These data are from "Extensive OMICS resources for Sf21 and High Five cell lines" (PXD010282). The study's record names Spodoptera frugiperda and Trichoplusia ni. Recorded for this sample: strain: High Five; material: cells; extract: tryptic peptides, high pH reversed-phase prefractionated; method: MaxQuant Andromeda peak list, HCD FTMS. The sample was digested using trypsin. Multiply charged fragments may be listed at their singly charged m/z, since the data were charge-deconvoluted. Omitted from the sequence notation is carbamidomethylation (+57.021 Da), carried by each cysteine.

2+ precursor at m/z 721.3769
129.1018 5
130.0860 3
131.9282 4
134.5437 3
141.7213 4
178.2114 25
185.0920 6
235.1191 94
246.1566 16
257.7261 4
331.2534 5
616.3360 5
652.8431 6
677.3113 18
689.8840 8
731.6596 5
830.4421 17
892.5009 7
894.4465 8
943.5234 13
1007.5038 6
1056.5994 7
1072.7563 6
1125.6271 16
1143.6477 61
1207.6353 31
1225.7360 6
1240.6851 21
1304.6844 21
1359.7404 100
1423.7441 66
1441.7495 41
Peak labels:
  246.16 y2
  894.45 y8
  1007.50 y9
  1207.64 y11
  1304.68 y12
  652.84 y12²⁺
  235.12 b2
  830.44 y8-CH4SO
  943.52 y9-CH4SO
  1056.60 y10-CH4SO
  1240.69 y12-CH4SO
  1441.75 p
Likeliest peptide: HPSILSTM(+15.99)IAEAR
Estimated confidence: probable
Modified residues: oxidation on M8
Calculated monoisotopic mass: 1440.7395 Da
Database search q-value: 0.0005
Precursor neutral mass: 1440.739 Da
Order not shown by the fragments: S3-I4, S6-E11, A12-R13